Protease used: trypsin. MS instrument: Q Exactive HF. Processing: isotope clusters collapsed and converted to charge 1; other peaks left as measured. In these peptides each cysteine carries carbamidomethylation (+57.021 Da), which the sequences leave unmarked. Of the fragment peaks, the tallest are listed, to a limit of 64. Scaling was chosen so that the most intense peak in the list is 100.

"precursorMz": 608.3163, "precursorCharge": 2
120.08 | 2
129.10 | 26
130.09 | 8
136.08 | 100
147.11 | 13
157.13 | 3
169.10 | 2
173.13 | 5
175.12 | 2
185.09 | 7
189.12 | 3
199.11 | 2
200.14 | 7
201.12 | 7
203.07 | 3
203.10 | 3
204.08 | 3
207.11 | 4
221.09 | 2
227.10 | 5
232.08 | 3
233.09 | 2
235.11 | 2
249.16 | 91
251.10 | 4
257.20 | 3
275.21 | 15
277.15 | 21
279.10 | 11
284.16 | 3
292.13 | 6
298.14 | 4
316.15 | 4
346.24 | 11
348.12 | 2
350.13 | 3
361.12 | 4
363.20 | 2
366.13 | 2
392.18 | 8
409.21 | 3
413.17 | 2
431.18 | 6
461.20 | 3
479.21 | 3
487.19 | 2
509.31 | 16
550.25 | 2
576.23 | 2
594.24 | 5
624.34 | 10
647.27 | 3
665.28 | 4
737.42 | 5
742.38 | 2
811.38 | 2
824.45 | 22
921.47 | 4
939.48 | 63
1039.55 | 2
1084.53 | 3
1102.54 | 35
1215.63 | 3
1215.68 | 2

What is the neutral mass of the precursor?
The value is 1214.618 Da, the product of (m/z − 1.00728) and 2.

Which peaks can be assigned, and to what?
129.10 (y1-H2O) | 130.09 (y1-NH3) | 136.08 (Imm-Y) | 147.11 (y1) | 173.13 (int SL-CO) | 200.14 (int AK) | 201.12 (int SL) | 203.07 (int DS) | 207.11 (int YA-CO) | 235.11 (int YA) | 249.16 (a2) | 251.10 (int YD-CO) | 257.20 (y2-H2O) | 275.21 (y2) | 277.15 (b2) | 279.10 (int YD) | 298.14 (int DSL-H2O) | 316.15 (int DSL) | 346.24 (y3) | 348.12 (int YDS-H2O) | 350.13 (int DYA) | 363.20 (int YAK) | 366.13 (int YDS) | 392.18 (b3) | 431.18 (int DSLD) | 461.20 (b4-H2O) | 479.21 (b4) | 509.31 (y4) | 624.34 (y5) | 737.42 (y6) | 824.45 (y7) | 921.47 (y8-H2O) | 939.48 (y8) | 1084.53 (y9-H2O) | 1102.54 (y9) | 1215.63 (p)

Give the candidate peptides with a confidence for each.
IYDSLDYAKK
Certainty: high, 99%

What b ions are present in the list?
b2, b3 and b4.